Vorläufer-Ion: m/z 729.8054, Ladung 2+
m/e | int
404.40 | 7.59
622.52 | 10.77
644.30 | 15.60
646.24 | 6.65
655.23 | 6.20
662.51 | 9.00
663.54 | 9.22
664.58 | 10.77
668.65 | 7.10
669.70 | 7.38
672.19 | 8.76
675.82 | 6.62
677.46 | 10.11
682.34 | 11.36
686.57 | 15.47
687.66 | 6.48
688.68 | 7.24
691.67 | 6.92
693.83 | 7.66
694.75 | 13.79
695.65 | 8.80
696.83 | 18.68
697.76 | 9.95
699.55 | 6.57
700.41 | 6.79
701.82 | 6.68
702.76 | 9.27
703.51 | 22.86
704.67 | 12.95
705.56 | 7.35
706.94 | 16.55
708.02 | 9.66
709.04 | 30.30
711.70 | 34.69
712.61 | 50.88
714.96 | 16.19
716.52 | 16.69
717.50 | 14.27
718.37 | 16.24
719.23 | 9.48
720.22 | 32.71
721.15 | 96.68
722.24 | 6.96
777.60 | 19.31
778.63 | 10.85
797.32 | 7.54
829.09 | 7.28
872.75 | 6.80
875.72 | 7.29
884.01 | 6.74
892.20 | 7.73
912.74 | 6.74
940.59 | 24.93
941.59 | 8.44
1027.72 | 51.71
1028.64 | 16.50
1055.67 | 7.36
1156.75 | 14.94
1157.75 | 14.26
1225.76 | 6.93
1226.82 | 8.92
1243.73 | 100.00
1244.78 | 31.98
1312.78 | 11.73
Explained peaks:
mz,ion
662.51,y5
777.60,y6 +D
940.59,y7 +Y
1027.72,y8 +S
1156.75,y9 +E
1243.73,y10 +S
622.52,y10^2
686.57,y11^2 +Q
1055.67,b9
1312.78,b11 +AW
1225.76,y10-H2O
664.58,b6-H2O
721.15,parent-H2O^2
778.63,y6 13C
941.59,y7 13C
1028.64,y8 13C
1244.78,y10 13C
Peptide: SQSESYDEEAWK (99%)
Formula: C62H87N15O26
Monoisotopic mass: 1457.5947 Da
Precursor error: +1.1 ppm
Measured neutral mass: 1457.596 Da
Order not shown by the fragments: A10-W11

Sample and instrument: The sample was sourced from Selaginella moellendorffii. Experimental condition: run type: fraction series; material: green tissue; extract: native protein extract, size exclusion chromatography; fraction: SEC fraction 26. The digest was prepared with trypsin. Note that the instrument was Orbitrap Fusion Lumos. Fragments were measured at unit resolution, so match them within 0.5 m/z.